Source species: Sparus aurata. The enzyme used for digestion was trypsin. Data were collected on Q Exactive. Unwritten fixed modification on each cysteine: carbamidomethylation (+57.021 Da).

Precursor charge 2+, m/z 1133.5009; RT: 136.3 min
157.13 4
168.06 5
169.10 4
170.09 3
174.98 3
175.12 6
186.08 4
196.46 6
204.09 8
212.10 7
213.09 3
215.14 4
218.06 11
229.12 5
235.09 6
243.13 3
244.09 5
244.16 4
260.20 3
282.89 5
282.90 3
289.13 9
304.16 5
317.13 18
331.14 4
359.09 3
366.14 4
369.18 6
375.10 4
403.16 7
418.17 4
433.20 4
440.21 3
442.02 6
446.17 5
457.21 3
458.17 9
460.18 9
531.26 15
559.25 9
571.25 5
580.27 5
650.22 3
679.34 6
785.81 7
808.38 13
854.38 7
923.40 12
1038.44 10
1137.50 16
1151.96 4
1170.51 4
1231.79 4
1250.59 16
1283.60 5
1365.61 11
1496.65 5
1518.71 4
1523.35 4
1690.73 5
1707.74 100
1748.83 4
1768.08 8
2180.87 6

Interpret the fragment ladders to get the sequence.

The precursor is at m/z 1133.5009, its charge is 2+, and its neutral mass is 2264.987 Da.

y ladder (C-terminus first), start = water + proton (19.018):
y1 175.12: +156.10 = R
y2 304.16: +129.04 = E
y3 433.20: +129.04 = E
y4 580.27: +147.07 = F
y5 679.34: +99.07 = V
y6 808.38: +129.04 = E
y7 923.40: +115.02 = D
y8 1038.44: +115.04 = D
y9 1137.50: +99.06 = V
y10 1250.59: +113.09 = L/I
y11 1365.61: +115.02 = D
y12 1496.65: +131.04 = M
y14 1707.74: +211.09 = a gap (could be N + P, in either order)
How far from the last y ion to MH+? 558.25 = an open gap

The b-ion series, read from the N-terminus, with a start of 1.007 (one proton):
b2 243.13: +242.12 = a gap (could be E + L/I, or K + N, in either order)
b3 403.16: +160.03 = C(+57.02)
b4 460.18: +57.02 = G
b5 559.25: +99.07 = V

Combined: (242.12 Da)CGV(211.09 Da)MDLVDDEVFEER. These steps give only the mass of each gap. L = Leu or Ile.

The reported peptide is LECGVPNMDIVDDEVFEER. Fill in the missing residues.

Gap 242.12 -> LE (242.127)
Gap 211.09 -> PN (211.096)
Total: 2264.993 Da calculated, 2264.987 Da from the precursor.

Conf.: high, 99%
Fragment assignments:
175.12 → y1
212.10 → int(PN)
215.14 → a2
218.06 → int(CG)
229.12 → int(DI)
243.13 → b2
304.16 → y2
317.13 → int(CGV)
403.16 → b3
433.20 → y3
446.17 → int(ECGV)
458.17 → int(PNMD)
460.18 → b4
531.26 → a5
559.25 → b5
571.25 → int(PNMDI)
580.27 → y4
679.34 → y5
808.38 → y6
854.38 → y14^2+
923.40 → y7
1038.44 → y8
1137.50 → y9
1250.59 → y10
1365.61 → y11
1496.65 → y12
1690.73 → y14-NH3
1707.74 → y14